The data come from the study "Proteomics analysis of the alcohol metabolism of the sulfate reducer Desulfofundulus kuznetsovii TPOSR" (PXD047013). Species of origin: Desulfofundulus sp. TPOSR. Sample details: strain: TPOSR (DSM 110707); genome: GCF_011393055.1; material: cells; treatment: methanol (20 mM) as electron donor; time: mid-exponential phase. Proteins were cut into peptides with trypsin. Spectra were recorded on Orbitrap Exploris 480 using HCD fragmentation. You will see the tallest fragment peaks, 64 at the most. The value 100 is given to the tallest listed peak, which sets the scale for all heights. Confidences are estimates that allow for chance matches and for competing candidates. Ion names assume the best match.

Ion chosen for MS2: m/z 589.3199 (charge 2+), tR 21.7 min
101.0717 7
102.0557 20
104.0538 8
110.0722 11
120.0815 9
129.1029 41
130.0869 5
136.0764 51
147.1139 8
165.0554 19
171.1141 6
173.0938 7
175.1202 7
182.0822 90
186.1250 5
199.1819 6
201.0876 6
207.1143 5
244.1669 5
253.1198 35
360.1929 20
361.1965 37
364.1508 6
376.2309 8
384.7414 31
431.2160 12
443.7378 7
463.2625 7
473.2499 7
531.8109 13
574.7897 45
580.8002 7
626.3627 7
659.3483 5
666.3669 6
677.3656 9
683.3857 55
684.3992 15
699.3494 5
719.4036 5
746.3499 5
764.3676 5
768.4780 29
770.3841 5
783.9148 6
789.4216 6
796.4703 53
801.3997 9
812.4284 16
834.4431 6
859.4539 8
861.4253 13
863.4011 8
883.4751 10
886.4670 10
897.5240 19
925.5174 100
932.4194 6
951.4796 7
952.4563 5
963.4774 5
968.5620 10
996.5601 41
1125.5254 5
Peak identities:
102.06: imm E
136.08: imm Y
171.11: internal GI
173.09: internal EA-CO
182.08: y1
199.18: a2
201.09: internal EA
253.12: y2
364.15: y3-H2O
463.26: b8++
580.80: parent-NH3++
626.36: b5
666.37: b6-NH3
683.39: b6
768.48: a7
796.47: b7
897.52: a8
925.52: b8
968.56: a9
996.56: b9
Peptide call: ILRENGIEAY, 99%
PTMs: none | Calculated mass: 1176.6139 Da | Precursor mass error: +9.6 ppm | Matched intensity: 54% | Backbone bonds with an ion: 5 of 9 | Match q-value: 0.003 | Source protein: Succinate--CoA ligase [ADP-forming] subunit beta (sucC, A0A1M6BK30) | Order taken from the database: I1-N5